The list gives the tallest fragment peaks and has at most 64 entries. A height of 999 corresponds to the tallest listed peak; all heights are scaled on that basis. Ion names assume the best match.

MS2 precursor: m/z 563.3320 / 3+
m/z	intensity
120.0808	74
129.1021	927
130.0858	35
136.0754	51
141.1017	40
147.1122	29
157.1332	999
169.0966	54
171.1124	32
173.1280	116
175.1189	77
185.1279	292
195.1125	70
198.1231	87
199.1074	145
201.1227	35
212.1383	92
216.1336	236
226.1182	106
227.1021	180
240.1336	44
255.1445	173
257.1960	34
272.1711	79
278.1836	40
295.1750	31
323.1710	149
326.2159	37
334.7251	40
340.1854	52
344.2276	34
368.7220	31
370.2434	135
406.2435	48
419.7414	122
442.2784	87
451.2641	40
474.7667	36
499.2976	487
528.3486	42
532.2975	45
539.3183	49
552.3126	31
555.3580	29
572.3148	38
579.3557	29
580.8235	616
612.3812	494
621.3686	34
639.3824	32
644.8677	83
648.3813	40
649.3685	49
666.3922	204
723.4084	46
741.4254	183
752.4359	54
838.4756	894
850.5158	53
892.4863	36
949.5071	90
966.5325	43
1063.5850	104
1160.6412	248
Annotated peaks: y1 175.1189; y2 272.1711; y4 442.2784; y5 499.2976; y6 612.3812; y7 741.4254; y8 838.4756; y8 2+ 419.7414; y9 966.5325; y10 1063.5850; y10 2+ 532.2975; y11 1160.6412; y11 2+ 580.8235; y12 2+ 644.8677; y14 2+ 752.4359; b2 185.1279; b5 528.3486; b8 850.5158; y2-NH3 255.1445; y7-H2O 723.4084; y9-NH3 949.5071; y9-H2O 2+ 474.7667; y11-NH3 2+ 572.3148; a2 157.1332; int(LG) 171.1124; int(LS-CO) 173.1280; int(PP) 195.1125; int(PQ-CO) 198.1231; int(PE-CO) 199.1074; int(LS) 201.1227; int(SK) 216.1336; int(PQ) 226.1182; int(PE) 227.1021; int(KK) 257.1960; int(PPQ) 323.1710; int(SKK-H2O) 326.2159; int(PEL) 340.1854; int(SKK) 344.2276; int(KPPQ) 451.2641
Peptide matches: {"ALSKKPPQPELGGLPR": "very strong, 99%"}
Mods: none
Chemical formula: C76H130N22O21
Monoisotopic mass: 1686.9781 Da
Matched intensity: 75%
Bonds covered: 12 of 15
Organism: Homo sapiens
Precursor neutral mass: 1686.974 Da

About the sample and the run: Species sampled: Homo sapiens. Experimental condition: clinical group: rheumatoid arthritis; material: CD14+ monocytes; method: LC-MS/MS Q Exactive. enzyme=trypsin. Fragmented by HCD.